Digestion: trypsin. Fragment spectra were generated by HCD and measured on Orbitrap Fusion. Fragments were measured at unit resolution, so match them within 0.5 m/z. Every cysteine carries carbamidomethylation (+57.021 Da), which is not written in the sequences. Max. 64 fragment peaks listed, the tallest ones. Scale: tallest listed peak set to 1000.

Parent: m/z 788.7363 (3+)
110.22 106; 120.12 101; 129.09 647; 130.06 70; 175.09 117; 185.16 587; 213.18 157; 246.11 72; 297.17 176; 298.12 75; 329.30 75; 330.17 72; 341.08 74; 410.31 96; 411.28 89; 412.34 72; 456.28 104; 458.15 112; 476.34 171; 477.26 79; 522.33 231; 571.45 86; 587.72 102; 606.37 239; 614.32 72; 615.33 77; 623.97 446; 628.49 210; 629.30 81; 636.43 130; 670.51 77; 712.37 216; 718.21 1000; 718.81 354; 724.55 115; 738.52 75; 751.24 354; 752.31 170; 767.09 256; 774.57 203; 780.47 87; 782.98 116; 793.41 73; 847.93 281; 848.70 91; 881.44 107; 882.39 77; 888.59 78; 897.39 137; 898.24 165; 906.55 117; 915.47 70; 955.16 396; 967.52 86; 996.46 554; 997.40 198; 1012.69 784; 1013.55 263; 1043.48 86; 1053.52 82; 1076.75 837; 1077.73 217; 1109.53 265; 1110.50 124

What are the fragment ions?
y1 +R (175.09) | y2 +A (246.11) | y4 +VM (476.34) | y7 +EFE (881.44) | y8 +D (996.46) | y9 +I (1109.53) | y10^2 +H (623.97) | y13^2 +TSI (774.57) | y14^2 +F (847.93) | y15^2 +V (897.39) | y16^2 +D (955.16) | y17^2 +D (1012.69) | y18^2 +K (1076.75) | y18^3 (718.21) | y19^3 +V (751.24) | b2 +IV (213.18) | b3 +K (341.08) | b4 +D (456.28) | b5 +D (571.45) | b6 +V (670.51) | b11^2 (628.49) | y15-H2O^2 (888.59) | a2 (185.16) | precursor-H2O^3 (782.98) | Imm-H (110.22) | Imm-F (120.12) | y7+i (882.39) | y8+i (997.40) | y9+i (1110.50)

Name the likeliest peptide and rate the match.
IVKDDVFTSIHIDEFEVMAR
Probability correct: 99%
Competing matches: none